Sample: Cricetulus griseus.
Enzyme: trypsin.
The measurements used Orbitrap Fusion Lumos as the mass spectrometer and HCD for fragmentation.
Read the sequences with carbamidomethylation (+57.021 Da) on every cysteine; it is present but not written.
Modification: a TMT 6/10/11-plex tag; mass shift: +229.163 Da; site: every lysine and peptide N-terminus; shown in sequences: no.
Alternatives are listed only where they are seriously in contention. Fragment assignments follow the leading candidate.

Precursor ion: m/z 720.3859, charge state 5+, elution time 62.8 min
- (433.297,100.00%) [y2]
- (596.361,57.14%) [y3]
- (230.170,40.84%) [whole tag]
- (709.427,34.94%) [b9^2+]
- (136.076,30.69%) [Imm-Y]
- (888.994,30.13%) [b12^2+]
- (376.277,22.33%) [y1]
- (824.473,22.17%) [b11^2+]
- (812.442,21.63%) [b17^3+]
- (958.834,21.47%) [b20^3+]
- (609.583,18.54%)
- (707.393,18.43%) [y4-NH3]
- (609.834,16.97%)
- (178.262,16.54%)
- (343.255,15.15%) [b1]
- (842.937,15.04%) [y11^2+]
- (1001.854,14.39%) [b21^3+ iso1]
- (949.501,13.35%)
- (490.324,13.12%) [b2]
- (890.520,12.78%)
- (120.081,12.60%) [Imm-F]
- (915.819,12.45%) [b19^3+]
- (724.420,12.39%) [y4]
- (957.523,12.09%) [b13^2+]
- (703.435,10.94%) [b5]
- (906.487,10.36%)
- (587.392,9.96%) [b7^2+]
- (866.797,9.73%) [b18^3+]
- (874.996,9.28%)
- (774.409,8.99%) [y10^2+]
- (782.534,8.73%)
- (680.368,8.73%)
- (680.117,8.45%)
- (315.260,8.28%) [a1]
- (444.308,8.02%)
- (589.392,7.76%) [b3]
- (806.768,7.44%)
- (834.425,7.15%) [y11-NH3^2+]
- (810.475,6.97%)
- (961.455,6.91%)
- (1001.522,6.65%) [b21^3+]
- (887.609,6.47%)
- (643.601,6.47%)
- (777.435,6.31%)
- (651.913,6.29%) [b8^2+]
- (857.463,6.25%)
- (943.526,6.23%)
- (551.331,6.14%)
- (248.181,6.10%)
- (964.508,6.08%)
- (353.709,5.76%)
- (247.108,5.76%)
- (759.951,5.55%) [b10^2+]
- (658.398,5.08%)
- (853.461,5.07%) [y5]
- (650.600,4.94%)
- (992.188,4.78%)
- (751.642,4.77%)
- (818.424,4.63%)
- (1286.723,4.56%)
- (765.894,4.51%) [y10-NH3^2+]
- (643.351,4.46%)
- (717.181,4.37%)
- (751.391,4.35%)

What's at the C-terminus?
Residue: lysine (K).

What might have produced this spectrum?
* IFVGGIKEDTEEHHLRDYFEQYGK, 99%

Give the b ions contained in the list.
b1, b2, b3, b5, b7, b8, b9, b10, b11, b12, b13, b17, b18, b19, b20 and b21.

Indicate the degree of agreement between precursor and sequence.
The mass error is +1.6 ppm, as the calculated m/z is 720.3847.